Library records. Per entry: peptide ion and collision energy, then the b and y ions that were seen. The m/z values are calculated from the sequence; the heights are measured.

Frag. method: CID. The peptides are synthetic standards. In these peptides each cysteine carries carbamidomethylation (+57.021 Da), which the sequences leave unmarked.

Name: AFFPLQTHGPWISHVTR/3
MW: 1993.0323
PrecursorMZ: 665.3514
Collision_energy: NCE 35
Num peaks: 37
219.113 46 b2
256.651 3 y4^2+
276.167 6 y2
300.167 2 y5^2+
366.181 46 b3
375.235 7 y3
449.748 6 y7^2+
463.234 8 b4
471.745 5 b8^2+
498.275 9 y8^2+
500.256 12 b9^2+
526.785 21 y9^2+
548.782 16 b10^2+
576.318 11 b5
595.315 18 y10^2+
599.326 26 y5
641.822 46 b11^2+
645.839 44 y11^2+
698.364 14 b12^2+
704.377 10 b6
709.868 23 y12^2+
712.410 3 y6
766.410 30 y13^2+
805.424 26 b7
810.410 12 b14^2+
814.936 999 y14^2+
859.944 13 b15^2+
888.471 431 y15^2+
898.489 8 y7
910.468 5 b16^2+
942.483 6 b8
995.542 3 y8
999.505 3 b9
1052.564 7 y9
1096.557 2 b10
1189.623 3 y10
1290.670 3 y11

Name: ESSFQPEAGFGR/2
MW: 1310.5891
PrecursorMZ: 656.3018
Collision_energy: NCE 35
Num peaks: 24
217.082 4 b2
232.140 31 y2
304.114 10 b3
367.185 3 y7^2+
379.209 22 y3
431.214 22 y8^2+
436.230 107 y4
451.182 21 b4
504.749 8 y9^2+
507.267 50 y5
548.265 27 y10^2+
579.241 188 b5
591.781 6 y11^2+
636.310 12 y6
676.294 4 b6
733.363 999 y7
805.336 11 b7
861.421 124 y8
876.373 22 b8
933.395 8 b9
1008.490 20 y9
1080.463 21 b10
1095.522 16 y10
1137.485 4 b11

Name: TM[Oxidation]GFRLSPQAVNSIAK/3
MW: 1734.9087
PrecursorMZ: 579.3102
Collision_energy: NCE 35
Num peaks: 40
218.150 13 y2
249.090 58 b2
305.144 10 b5^2+
306.112 10 b3
316.192 6 y6^2+
331.234 10 y3
351.711 10 y7^2+
361.686 18 b6^2+
405.202 104 b7^2+
415.740 7 y8^2+
418.266 22 y4
453.180 40 b4
453.729 40 b8^2+
464.267 415 y9^2+
507.783 57 y10^2+
517.758 95 b9^2+
532.309 93 y5
553.277 177 b10^2+
602.811 35 b11^2+
609.281 13 b5
631.377 168 y6
642.375 55 y12^2+
659.832 19 b12^2+
702.414 278 y7
703.348 118 b13^2+
715.909 104 y13^2+
722.365 33 b6
744.420 999 y14^2+
759.890 9 b14^2+
795.409 36 b15^2+
809.397 230 b7
817.938 53 y15^2+
830.473 60 y8
906.450 1 b8
927.526 133 y9
1014.558 6 y10
1034.509 9 b9
1105.546 3 b10
1127.642 2 y11
1204.614 1 b11

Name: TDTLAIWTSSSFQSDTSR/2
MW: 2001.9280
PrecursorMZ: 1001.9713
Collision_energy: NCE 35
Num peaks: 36
318.130 14 b3
363.199 63 y3
431.214 31 b4
478.226 59 y4
502.251 131 b5
507.728 7 y9^2+
551.244 16 y10^2+
565.258 255 y5
615.335 255 b6
693.316 235 y6
751.350 7 y13^2+
786.868 26 y14^2+
801.414 136 b7
840.385 383 y7
843.410 54 y15^2+
893.934 113 y16^2+
902.462 173 b8
927.417 436 y8
951.447 20 y17^2+
989.494 80 b9
1014.449 363 y9
1076.526 76 b10
1101.481 533 y10
1163.558 52 b11
1202.528 620 y11
1310.626 46 b12
1388.608 999 y12
1438.685 168 b13
1501.692 268 y13
1525.717 43 b14
1572.729 73 y14
1640.744 39 b15
1685.813 5 y15
1741.792 37 b16
1786.861 1 y16
1828.824 15 b17

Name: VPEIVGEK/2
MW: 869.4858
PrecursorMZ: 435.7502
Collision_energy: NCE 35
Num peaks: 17
147.113 5 y1
197.128 28 b2
216.626 1 y4^2+
273.168 1 y5^2+
276.155 2 y2
326.171 14 b3
333.177 26 y3
337.690 2 y6^2+
386.216 999 y7^2+
432.245 1 y4
439.255 1 b4
538.324 10 b5
545.329 35 y5
595.345 2 b6
674.372 128 y6
724.388 14 b7
771.425 140 y7